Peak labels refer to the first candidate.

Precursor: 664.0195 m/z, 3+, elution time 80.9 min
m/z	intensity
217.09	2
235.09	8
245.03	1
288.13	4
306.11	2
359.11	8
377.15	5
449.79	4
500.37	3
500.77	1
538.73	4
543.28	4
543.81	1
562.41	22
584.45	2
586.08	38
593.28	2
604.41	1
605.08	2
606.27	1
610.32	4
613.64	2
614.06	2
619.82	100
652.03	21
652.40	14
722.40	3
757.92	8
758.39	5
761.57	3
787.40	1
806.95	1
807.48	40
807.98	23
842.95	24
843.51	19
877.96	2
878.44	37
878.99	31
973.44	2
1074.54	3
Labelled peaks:
y2+	235.09
y3+	306.11
y4+	377.15
b4+	761.57
b5++	449.79
b6++	500.37
b8++	593.28
b10++	722.40
b11++	757.92
b12++	807.48
b13++	842.95
b14++	878.44
y3-H2O+	288.13
y4-H2O+	359.11
y11-H2O+	1074.54
b8-H2O++	584.45
First choice: [TMTpro]-VFPIHTSVEEAVAATD (prob. 98%)
Molecular formula: C83[13C]7H141N19[15N]2O29
Bond coverage: 9 of 15
Organism: Streptomyces formicae

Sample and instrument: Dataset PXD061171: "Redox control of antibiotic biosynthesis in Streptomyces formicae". The sample was obtained from Streptomyces formicae. Sample details: material: whole-cell biomass; medium: SFM agar; time: 5 days growth. The peptides result from digestion with trypsin. The instrument in this experiment was Orbitrap Eclipse; ions were fragmented by CID. Fragment m/z values are accurate only to about 0.5.